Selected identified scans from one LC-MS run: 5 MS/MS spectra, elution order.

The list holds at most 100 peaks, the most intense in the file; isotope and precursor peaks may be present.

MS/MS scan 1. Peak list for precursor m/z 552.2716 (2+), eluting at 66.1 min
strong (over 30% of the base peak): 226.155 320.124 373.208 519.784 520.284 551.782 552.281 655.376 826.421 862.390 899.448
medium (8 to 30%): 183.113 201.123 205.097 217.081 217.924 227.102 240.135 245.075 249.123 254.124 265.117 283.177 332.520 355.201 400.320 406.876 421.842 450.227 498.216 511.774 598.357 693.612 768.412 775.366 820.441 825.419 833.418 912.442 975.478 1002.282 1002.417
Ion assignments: 205.097 is b2; 283.177 is internal GPK; 320.124 is b3; 355.201 is y3-H2O; 373.208 is y3; 450.227 is y8++; 598.357 is y5; 655.376 is y6; 899.448 is y8
Peptide: GFDEGPKPEK (prob. 0.99)
Formula: C49H74N12O17 | Explained intensity: 24% | Precursor neutral mass: 1102.529 Da

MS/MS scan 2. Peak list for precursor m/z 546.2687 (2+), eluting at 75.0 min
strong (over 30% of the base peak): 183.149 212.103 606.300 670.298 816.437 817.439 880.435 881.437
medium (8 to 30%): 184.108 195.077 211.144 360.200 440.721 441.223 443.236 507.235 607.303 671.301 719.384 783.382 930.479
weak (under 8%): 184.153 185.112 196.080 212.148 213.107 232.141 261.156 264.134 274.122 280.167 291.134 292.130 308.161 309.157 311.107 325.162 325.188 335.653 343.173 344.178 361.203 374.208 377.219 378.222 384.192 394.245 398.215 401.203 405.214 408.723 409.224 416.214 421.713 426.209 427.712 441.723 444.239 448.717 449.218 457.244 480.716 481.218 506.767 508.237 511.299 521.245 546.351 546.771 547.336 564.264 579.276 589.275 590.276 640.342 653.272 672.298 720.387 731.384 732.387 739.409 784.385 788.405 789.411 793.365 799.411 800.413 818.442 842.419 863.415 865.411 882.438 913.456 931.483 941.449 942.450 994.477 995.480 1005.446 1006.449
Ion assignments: 183.149 is internal PI-CO; 184.108 is a2; 184.153 is internal PI-CO isotope; 185.112 is a2 isotope; 195.077 is b2-NH3; 196.080 is b2-NH3 isotope; 211.144 is internal PI; 212.103 is b2; 212.148 is internal PI isotope; 213.107 is b2 isotope; 232.141 is y2; 292.130 is b3-NH3; 309.157 is b3; 311.107 is internal YM[+15.9949]; 325.188 is internal NPI; 335.653 is y5++; 343.173 is y3-NH3; 344.178 is y3-NH3 isotope; 360.200 is y3; 361.203 is y3 isotope; 374.208 is internal PIY; 405.214 is b4-NH3; 408.723 is y7-CH4SO++; 409.224 is y7-CH4SO++ isotope; 440.721 is y7++; 441.223 is y7++ isotope; 441.723 is y7++ 2nd isotope; 443.236 is y4-CH4SO; 444.239 is y4-CH4SO isotope; 507.235 is y4; 508.237 is y4 isotope; 521.245 is internal PIYM[+15.9949]; 606.300 is y5-CH4SO; 607.303 is y5-CH4SO isotope; 653.272 is y5-NH3; 670.298 is y5; 671.301 is y5 isotope; 672.298 is y5 2nd isotope; 719.384 is y6-CH4SO; 720.387 is y6-CH4SO isotope; 783.382 is y6; 784.385 is y6 isotope; 816.437 is y7-CH4SO; 817.439 is y7-CH4SO isotope; 818.442 is y7-CH4SO 2nd isotope; 863.415 is y7-NH3; 880.435 is y7; 881.437 is y7 isotope; 882.438 is y7 2nd isotope; 930.479 is y8-CH4SO; 931.483 is y8-CH4SO isotope; 994.477 is y8; 995.480 is y8 isotope
Peptide: PNPIYM[+15.9949]QGR (prob. 0.99)
Formula: C47H74N14O14S | Explained intensity: 86% | Precursor neutral mass: 1090.523 Da

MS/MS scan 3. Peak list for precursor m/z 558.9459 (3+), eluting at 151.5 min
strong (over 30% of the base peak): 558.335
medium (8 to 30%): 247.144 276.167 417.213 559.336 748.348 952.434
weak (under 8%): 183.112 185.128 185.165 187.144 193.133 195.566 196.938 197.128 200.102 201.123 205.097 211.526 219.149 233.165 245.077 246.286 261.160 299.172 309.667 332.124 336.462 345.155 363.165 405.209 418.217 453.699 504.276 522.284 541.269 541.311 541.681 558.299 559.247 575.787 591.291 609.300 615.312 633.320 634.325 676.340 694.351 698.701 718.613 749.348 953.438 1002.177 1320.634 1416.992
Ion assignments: 205.097 is internal GF; 219.149 is a2; 245.077 is internal DE; 247.144 is b2; 276.167 is y2; 345.155 is internal FNT-H2O; 363.165 is internal FNT; 405.209 is y3; 504.276 is y4; 591.291 is b5-H2O; 609.300 is b5; 615.312 is y5-H2O; 633.320 is y5; 634.325 is y5 isotope; 748.348 is y6; 749.348 is y6 isotope; 952.434 is y8; 953.438 is y8 isotope
Peptide: FVFNTLGFDEVETR via the M+1 peak (prob. 0.99)
Formula: C77H112N18O24 | Explained intensity: 30% | Precursor neutral mass: 1673.816 Da (M+1 peak)

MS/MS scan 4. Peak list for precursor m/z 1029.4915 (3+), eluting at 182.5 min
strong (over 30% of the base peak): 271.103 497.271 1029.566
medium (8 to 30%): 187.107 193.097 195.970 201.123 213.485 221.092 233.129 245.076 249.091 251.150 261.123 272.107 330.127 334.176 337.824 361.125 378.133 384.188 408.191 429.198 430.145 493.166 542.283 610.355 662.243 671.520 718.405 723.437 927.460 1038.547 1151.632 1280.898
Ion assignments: 193.097 is a2; 201.123 is internal LS; 221.092 is b2; 233.129 is internal PY-CO; 245.076 is internal DE; 249.091 is internal TM[+15.9949]; 251.150 is internal IH; 261.123 is internal PY; 271.103 is y2; 272.107 is y2 isotope; 330.127 is internal EAE; 334.176 is b3; 378.133 is internal ETM[+15.9949]; 384.188 is y3; 408.191 is internal PYF; 429.198 is internal AELD; 497.271 is y4; 610.355 is y5; 723.437 is y6; 927.460 is b8; 1038.547 is y9; 1151.632 is y10
Peptide: GYLSPYFVTNSETM[+15.9949]EAELDEALILIHD (prob. 0.90)
Formula: C138H208N30O48S | Explained intensity: 71% | Precursor neutral mass: 3085.453 Da

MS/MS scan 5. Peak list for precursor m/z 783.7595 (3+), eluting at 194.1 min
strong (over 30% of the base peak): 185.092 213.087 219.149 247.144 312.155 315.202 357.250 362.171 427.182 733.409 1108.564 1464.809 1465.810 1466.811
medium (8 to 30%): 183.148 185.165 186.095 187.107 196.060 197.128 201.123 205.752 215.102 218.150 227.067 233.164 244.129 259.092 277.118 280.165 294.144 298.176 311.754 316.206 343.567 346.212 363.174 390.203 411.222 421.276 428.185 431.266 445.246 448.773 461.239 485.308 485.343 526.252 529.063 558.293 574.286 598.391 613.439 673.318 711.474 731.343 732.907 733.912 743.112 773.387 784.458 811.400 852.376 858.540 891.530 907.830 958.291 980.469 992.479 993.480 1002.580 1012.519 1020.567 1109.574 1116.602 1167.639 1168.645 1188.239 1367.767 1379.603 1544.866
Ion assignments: 185.092 is a2; 186.095 is a2 isotope; 213.087 is b2; 280.165 is internal IPS-H2O; 294.144 is b3-H2O; 298.176 is internal IPS; 312.155 is b3; 346.212 is internal VFV; 357.250 is y3; 362.171 is internal DVF; 363.174 is internal DVF isotope; 390.203 is internal IFE; 411.222 is internal PVDV; 427.182 is b4; 428.185 is b4 isotope; 445.246 is internal PSIF; 461.239 is internal VDVF; 485.343 is y4; 526.252 is b5; 558.293 is internal PVDVF; 574.286 is internal PSIFE; 613.439 is y5; 673.318 is b6; 732.907 is y12++; 891.530 is y7; 1020.567 is y8; 1167.639 is y9; 1168.645 is y9 isotope; 1367.767 is y11; 1464.809 is y12; 1465.810 is y12 isotope; 1466.811 is y12 2nd isotope
Peptide: DPVDVFVIPSIFEYDKKPLK (prob. 0.99)
Formula: C113H173N23O31 | Explained intensity: 52% | Precursor neutral mass: 2348.257 Da

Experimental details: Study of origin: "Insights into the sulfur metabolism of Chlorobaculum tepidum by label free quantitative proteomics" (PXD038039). The sample material stems from Chlorobaculum tepidum TLS. The peptides come from proteins digested with trypsin. Fragmentation mode: HCD.